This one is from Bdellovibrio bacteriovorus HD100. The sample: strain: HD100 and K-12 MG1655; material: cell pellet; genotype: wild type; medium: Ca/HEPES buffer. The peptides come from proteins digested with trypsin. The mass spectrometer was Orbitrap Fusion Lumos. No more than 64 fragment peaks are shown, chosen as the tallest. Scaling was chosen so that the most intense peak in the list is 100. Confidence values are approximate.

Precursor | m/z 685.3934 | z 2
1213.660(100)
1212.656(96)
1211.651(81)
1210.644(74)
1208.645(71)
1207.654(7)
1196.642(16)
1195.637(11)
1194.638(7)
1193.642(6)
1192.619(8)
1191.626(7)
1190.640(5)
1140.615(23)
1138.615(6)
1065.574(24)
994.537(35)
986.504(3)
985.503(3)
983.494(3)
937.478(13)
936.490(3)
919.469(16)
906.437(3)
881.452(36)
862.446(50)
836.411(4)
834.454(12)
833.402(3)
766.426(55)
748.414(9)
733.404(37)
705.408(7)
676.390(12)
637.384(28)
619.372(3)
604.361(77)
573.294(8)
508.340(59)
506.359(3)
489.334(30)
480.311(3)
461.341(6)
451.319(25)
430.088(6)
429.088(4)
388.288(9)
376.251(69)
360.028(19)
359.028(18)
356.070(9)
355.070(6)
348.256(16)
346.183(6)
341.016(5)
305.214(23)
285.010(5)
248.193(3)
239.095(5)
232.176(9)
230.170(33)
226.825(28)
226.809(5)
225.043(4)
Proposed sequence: [TMTpro]-ALDEEGK[TMTpro] [99%]
Mods: a TMTpro tag on the N-terminus and a TMTpro tag on K7 | Monoisotopic mass: 1368.7746 Da | Precursor mass error: -1.7 ppm | Share of listed intensity explained: 44% | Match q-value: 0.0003 | Source protein: Glutaredoxin (grxC, Q6MNE8) | Species: Bdellovibrio bacteriovorus | Neutral mass: 1368.772 Da
Annotation: y1 (451.319), y2 (508.340), y3 (637.384), y4 (766.426), y5 (881.452), y6 (994.537), b1 (376.251), b2 (489.334), b3 (604.361), b4 (733.404), b5 (862.446), b6 (919.469), y3-H2O (619.372), y4-H2O (748.414), a1 (348.256), a2 (461.341), a4 (705.408), a5 (834.454), prec-H2O^2 (676.390), cleaved tag (305.214)